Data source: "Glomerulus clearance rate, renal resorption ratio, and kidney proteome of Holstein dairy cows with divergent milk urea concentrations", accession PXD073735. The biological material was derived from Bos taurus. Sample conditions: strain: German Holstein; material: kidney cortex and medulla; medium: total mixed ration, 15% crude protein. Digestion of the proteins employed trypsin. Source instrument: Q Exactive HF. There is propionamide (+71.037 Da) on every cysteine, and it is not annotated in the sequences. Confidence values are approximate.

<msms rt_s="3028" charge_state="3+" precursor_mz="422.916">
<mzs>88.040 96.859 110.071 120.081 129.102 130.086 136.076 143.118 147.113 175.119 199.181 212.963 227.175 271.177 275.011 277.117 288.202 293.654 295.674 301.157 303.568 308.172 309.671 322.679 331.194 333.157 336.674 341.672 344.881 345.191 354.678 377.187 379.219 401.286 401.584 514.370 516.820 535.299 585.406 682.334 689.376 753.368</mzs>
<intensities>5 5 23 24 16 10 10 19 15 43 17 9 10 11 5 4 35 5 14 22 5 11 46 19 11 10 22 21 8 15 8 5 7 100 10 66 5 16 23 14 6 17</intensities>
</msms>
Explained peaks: 110.07 [H immonium], 143.12 [a2], 175.12 [y1], 199.18 [int. LI-CO], 227.18 [int. LI], 271.18 [y2-NH3], 288.20 [y2], 308.17 [b3], 333.16 [b6-NH3++], 341.67 [b6++], 377.19 [b7++], 401.29 [y3], 401.58 [precursor-CH4SO+++], 514.37 [y4], 535.30 [b5], 585.41 [y5], 682.33 [b6], 689.38 [b7-CH4SO], 753.37 [b7]
Interpretation: GLHLNM[Oxidation]ALILR - 0.99
Modified residues: oxidation on M6 | Molecular formula: C56H99N17O14S | Theoretical neutral mass: 1265.7278 Da | Share of listed intensity explained: 61% | Bonds covered: 7 of 10 | Source protein: Epoxide hydrolase 1 (EPHX1, A0A3Q1M9R4) | Protein positions: 304-314 | Precursor neutral mass: 1265.726 Da | Order not fixed by the main ion series: G1-H3, L4-N5